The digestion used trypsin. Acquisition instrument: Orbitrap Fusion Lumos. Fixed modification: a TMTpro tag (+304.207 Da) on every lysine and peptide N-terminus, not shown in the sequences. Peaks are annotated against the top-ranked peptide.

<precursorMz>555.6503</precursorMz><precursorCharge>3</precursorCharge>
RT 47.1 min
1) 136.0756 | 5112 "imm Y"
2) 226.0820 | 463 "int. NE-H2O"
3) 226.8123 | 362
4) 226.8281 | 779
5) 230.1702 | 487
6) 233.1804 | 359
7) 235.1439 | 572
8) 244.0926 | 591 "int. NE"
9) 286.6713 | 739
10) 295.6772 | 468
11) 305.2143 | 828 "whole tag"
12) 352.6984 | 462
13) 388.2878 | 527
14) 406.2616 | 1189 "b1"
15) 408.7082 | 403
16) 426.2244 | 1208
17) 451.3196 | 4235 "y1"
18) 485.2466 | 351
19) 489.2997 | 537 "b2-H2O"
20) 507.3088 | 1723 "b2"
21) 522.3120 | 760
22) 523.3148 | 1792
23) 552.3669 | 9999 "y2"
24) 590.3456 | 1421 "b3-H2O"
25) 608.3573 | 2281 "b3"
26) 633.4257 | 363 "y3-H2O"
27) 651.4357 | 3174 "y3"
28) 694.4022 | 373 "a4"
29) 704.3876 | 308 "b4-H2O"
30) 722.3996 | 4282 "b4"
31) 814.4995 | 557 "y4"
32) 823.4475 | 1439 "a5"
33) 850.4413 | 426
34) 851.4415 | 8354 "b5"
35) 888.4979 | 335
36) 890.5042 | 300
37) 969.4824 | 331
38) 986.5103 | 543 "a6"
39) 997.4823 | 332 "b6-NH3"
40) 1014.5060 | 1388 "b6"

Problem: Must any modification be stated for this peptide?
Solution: No.

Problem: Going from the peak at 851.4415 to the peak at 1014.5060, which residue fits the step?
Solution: That is a gap of 163.0645, so it matches tyrosine (Y) (residue mass 163.0633).

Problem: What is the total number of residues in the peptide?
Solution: Length: 9 residues.

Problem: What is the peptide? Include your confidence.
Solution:
- TTTNEYVTK | high

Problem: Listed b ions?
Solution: b1, b2, b3, b4, b5 and b6.